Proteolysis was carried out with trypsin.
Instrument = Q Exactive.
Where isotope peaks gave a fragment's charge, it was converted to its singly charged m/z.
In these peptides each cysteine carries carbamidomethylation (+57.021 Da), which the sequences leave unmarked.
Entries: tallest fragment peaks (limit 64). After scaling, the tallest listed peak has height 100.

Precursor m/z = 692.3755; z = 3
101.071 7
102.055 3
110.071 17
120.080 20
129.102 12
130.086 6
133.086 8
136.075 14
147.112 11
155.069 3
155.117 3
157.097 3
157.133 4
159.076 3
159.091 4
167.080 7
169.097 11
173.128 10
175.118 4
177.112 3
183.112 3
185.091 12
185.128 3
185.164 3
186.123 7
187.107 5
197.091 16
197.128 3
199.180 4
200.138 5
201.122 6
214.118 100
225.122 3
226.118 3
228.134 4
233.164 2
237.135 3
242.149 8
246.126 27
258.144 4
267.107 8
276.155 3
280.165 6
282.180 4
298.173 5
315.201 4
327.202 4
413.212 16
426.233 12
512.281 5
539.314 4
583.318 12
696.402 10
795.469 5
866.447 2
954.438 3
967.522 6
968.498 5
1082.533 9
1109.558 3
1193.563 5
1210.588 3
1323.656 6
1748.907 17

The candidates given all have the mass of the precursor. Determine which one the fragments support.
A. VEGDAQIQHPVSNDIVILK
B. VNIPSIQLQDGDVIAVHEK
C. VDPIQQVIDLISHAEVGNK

B

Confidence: very high
Fragment ions: imm(Q) 101.071, imm(E) 102.055, imm(H) 110.071, y1-H2O 129.102, y1-NH3 130.086, y1 147.112, int(PS-CO) 157.097, int(IA-CO) 157.133, int(PS-H2O) 167.080, int(SI-CO) 173.128, int(SI-H2O) 183.112, int(PS) 185.091, int(IA) 185.128, a2 186.123, b2-NH3 197.091, int(NI-CO) 200.138, int(SI) 201.122, b2 214.118, int(NI) 228.134, int(VH) 237.135, int(IQ) 242.149, y2-H2O 258.144, int(HE) 267.107, y2 276.155, int(IPS-H2O) 280.165, int(IPS) 298.173, b3 327.202, y3 413.212, int(PSIQ) 426.233, y4 512.281, int(PSIQL) 539.314, y5 583.318, y6 696.402, y7 795.469, y16-NH3++ 866.447, y9 967.522, y10 1082.533, y11-NH3 1193.563, y16 1748.907